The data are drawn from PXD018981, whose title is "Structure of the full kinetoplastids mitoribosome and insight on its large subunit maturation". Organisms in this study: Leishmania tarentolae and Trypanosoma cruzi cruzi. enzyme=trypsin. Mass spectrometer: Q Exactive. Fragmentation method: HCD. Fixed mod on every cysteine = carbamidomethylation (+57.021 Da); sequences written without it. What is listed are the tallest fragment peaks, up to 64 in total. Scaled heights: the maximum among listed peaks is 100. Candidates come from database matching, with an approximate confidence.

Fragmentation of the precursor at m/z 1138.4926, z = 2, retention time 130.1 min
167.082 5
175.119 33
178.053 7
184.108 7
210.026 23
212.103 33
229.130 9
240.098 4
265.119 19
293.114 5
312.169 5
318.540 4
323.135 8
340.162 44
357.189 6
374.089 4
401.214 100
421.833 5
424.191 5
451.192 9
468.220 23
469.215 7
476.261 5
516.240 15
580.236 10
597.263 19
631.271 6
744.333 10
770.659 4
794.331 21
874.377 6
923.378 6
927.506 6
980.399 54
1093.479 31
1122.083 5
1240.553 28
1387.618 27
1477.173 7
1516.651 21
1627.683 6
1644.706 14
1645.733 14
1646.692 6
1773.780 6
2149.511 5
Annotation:
| m/z | ion |
|---|---|
| 401.214 | y3 |
| 980.399 | y8 |
| 340.162 | PNQ internal |
| 175.119 | y1 |
| 212.103 | PN internal |
| 1093.479 | y9 |
| 1240.553 | y10 |
| 1387.618 | y11 |
| 468.220 | PNQQ internal |
| 1516.651 | y12 |
| 794.331 | y6 |
| 597.263 | PNQQE internal |
| 265.119 | a2 |
| 516.240 | y4 |
| 1644.706 | y13 |
| 1645.733 | b13 |
| 744.333 | PNQQEF internal |
| 184.108 | PN-CO internal |
| 631.271 | y5 |
| 1627.683 | b13-H2O |
| 923.378 | y7 |
| 293.114 | b2 |
Top hit: EYPNQQEFFLGEYDDPER - firm, 99%
Modified residues: none; Monoisotopic mass: 2274.9706 Da; Cleavages seen: 13 of 17; Protein match: Uncharacterized protein (LtaPh_2316300, A0A640KGG8); Taxon: Leishmania tarentolae; Order taken from the database: E1-Y2, P3-Q5, P16-E17